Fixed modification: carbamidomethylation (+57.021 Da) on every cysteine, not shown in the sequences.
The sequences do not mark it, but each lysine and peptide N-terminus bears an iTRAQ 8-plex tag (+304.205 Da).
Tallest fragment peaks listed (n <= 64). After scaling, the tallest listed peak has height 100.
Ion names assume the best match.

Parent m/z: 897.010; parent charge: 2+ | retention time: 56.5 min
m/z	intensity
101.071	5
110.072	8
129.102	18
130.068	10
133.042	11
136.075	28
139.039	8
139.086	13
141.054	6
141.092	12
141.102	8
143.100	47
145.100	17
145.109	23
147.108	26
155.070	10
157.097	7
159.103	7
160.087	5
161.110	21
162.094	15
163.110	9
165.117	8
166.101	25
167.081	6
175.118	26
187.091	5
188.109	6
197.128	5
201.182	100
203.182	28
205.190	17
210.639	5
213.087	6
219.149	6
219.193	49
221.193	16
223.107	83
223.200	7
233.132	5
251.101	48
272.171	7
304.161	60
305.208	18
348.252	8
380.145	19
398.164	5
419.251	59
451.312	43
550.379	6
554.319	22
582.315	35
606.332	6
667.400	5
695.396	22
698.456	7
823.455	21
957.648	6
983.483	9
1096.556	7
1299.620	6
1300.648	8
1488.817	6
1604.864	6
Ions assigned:
451.312: y1
550.379: y2
419.251: b1
582.315: b2
695.396: b3
823.455: b4
983.483: b5
1096.556: b6
554.319: a2
667.400: a3
101.071: imm. Q
133.042: imm. C(cam)
136.075: imm. Y
305.208: cleaved tag
Interpretation: NYIQCIFVK
Confidence in the match: 99%
Chemical formula: C69[13C]14H133N19[15N]2O20S
Observed mass: 1792.005 Da

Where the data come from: The specimen is from Drosophila melanogaster. Recorded for this sample: material: male reproductive system (testis, accessory gland, ejaculatory duct, ejaculatory bulb); extract: TiO2 phosphopeptide enrichment; mixed conditions: Wolbachia wMel-infected and uninfected males, 3 replicates each. The proteins had been digested by trypsin. Fragment spectra were generated by HCD and measured on Q Exactive HF.